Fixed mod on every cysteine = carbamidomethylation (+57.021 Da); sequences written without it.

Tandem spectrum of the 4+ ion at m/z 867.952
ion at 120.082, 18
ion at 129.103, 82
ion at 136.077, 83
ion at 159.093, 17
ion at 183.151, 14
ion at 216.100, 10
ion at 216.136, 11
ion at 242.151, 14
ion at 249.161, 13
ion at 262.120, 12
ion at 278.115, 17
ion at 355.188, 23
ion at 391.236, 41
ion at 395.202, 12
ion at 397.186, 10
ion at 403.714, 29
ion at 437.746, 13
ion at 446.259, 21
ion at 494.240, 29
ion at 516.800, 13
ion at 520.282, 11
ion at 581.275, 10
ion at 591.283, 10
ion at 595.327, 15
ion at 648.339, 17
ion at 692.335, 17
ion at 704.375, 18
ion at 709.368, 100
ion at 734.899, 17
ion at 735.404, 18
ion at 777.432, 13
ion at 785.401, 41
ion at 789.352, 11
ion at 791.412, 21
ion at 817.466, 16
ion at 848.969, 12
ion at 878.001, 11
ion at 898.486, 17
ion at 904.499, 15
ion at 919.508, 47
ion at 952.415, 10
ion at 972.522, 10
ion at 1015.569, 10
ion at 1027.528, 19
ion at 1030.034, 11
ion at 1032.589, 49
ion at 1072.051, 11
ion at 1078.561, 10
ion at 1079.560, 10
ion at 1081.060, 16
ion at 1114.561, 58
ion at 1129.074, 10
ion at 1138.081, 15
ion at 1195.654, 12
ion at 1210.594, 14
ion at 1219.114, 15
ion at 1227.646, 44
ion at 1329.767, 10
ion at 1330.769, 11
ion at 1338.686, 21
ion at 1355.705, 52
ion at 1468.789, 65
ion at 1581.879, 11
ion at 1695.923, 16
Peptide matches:
- KSPPGQNPLLYNTDTFNIIQLSEIHQEPFK	almost certain
Formula: C158H242N40O48
Calculated mass: 3467.7725 Da
Explained intensity: 79%
Bonds covered: 21 of 29
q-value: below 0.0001
Source protein: Uncharacterized protein LOC113496134 (LOC113496134, A0A7E5VRY9)
Organism: Trichoplusia ni
Observed mass: 3467.779 Da
Interpreted peaks:
ion at 120.082, 18 F immonium
ion at 129.103, 82 y1-H2O
ion at 136.077, 83 Y immonium
ion at 159.093, 17 unassigned
ion at 183.151, 14 unassigned
ion at 216.100, 10 internal-NT
ion at 216.136, 11 b2
ion at 242.151, 14 internal-IQ
ion at 249.161, 13 unassigned
ion at 262.120, 12 internal-FN
ion at 278.115, 17 internal-YN
ion at 355.188, 23 b7²⁺
ion at 391.236, 41 y3
ion at 395.202, 12 b8-NH3²⁺
ion at 397.186, 10 internal-PGQN
ion at 403.714, 29 b8²⁺
ion at 437.746, 13 unassigned
ion at 446.259, 21 unassigned
ion at 494.240, 29 internal-PPGQN
ion at 516.800, 13 b10²⁺
ion at 520.282, 11 y4
ion at 581.275, 10 unassigned
ion at 591.283, 10 unassigned
ion at 595.327, 15 b6
ion at 648.339, 17 y5
ion at 692.335, 17 b7-NH3
ion at 704.375, 18 unassigned
ion at 709.368, 100 b7
ion at 734.899, 17 y12²⁺
ion at 735.404, 18 y12²⁺ 13C
ion at 777.432, 13 unassigned
ion at 785.401, 41 y6
ion at 789.352, 11 unassigned
ion at 791.412, 21 unassigned
ion at 817.466, 16 unassigned
ion at 848.969, 12 unassigned
ion at 878.001, 11 unassigned
ion at 898.486, 17 y7
ion at 904.499, 15 unassigned
ion at 919.508, 47 b9
ion at 952.415, 10 unassigned
ion at 972.522, 10 y16²⁺
ion at 1015.569, 10 b10-NH3
ion at 1027.528, 19 y8
ion at 1030.034, 11 y17²⁺
ion at 1032.589, 49 b10
ion at 1072.051, 11 y18-NH3²⁺
ion at 1078.561, 10 unassigned
ion at 1079.560, 10 unassigned
ion at 1081.060, 16 unassigned
ion at 1114.561, 58 y9
ion at 1129.074, 10 y19-NH3²⁺
ion at 1138.081, 15 unassigned
ion at 1195.654, 12 b11
ion at 1210.594, 14 y20-NH3²⁺
ion at 1219.114, 15 y20²⁺
ion at 1227.646, 44 y10
ion at 1329.767, 10 unassigned
ion at 1330.769, 11 unassigned
ion at 1338.686, 21 y11-NH3
ion at 1355.705, 52 y11
ion at 1468.789, 65 y12
ion at 1581.879, 11 y13
ion at 1695.923, 16 y14

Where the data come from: The specimen is from Trichoplusia ni. Recorded for this sample: strain: High Five cells; material: purified recombinant human UBR4/KCMF1/CALM1 complex with copurified insect proteins; extract: HisTrap affinity and size-exclusion purification. enzyme=trypsin. Instrument: Orbitrap Exploris 480, HCD.